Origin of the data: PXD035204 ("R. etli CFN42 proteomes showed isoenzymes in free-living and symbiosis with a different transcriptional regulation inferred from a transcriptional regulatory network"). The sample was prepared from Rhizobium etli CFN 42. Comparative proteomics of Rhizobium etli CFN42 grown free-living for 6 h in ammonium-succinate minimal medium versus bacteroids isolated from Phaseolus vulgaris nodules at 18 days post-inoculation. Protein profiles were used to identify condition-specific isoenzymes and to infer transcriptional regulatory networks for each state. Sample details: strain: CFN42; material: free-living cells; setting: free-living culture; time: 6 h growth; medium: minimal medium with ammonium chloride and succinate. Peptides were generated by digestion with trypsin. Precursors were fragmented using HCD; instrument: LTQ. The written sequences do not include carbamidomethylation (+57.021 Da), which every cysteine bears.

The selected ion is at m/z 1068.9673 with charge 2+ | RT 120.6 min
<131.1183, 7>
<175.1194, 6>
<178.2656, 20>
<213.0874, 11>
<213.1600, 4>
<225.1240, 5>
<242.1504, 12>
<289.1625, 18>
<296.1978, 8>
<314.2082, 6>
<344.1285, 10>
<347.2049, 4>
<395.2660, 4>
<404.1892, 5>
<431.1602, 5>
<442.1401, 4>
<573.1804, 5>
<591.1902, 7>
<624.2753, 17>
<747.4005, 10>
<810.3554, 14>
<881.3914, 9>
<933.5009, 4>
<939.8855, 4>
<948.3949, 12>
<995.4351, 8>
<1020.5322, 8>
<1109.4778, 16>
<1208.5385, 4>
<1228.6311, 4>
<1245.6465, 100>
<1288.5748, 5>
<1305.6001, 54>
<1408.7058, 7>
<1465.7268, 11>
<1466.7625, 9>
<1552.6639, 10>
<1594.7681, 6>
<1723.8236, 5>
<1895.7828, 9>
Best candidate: LQPDMSCPVNNAWGYDNR (prob. 0.99)
Modified residues: only the fixed ones; Formula: C90H133N27O30S2; Bond coverage: 12 of 17; Species: Rhizobium etli
Identified fragments: y11+ = 1305.60, y2+ = 289.16, y5+ = 624.28, y9+ = 1109.48, y6+ = 810.36, y16++ = 948.39, b2+ = 242.15, internal-PD = 213.09, internal-PDM = 344.13, y13+ = 1552.66, y7+ = 881.39, y16+ = 1895.78, y8+ = 995.44, internal-PDMSC = 591.19, y1+ = 175.12, y11-NH3+ = 1288.57, b2-NH3+ = 225.12, y3+ = 404.19, internal-PDMS = 431.16, y16-NH3++ = 939.89, y10+ = 1208.54